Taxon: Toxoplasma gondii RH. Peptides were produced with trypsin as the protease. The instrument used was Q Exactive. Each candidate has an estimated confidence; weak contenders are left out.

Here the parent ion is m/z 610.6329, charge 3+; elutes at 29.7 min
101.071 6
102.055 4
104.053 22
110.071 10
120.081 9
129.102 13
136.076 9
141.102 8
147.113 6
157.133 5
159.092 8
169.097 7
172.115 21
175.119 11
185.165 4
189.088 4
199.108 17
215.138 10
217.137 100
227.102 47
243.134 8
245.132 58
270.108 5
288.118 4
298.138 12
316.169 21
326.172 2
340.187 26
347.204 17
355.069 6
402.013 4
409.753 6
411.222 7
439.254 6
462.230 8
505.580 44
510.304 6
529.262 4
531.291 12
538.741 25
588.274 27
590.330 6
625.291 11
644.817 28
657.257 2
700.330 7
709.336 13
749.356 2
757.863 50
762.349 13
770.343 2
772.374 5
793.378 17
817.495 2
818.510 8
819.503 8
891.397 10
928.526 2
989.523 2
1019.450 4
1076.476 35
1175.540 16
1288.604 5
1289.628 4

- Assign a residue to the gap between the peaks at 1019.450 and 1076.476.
  Subtraction gives 57.026, which matches the residue mass of glycine (G) (57.021).

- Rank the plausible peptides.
  MLAPEIVGQEHYDTAR (confidence 0.99)

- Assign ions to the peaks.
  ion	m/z
a2	217.14
b2	245.13
y13++	757.86
int. PE	227.10
y13+++	505.58
y9	1076.48
y11++	644.82
y10++	588.27
int. PEI	340.19
y9++	538.74
imm M	104.05
b3	316.17
y3	347.20
y14++	793.38
int. PE-CO	199.11
y10	1175.54
y6	762.35
y12++	709.34
int. APE	298.14
y5	625.29
y1	175.12
y7	891.40
imm H	110.07
int. EI-CO	215.14
imm Y	136.08
y4	462.23
int. AP-CO	141.10
int. EI	243.13
int. AP	169.10
y12-H2O++	700.33
int. LAPE	411.22
imm Q	101.07
int. PEIV	439.25
int. DTA-H2O	270.11
y8	1019.45
imm E	102.06
int. DTA	288.12
y13-NH3++	749.36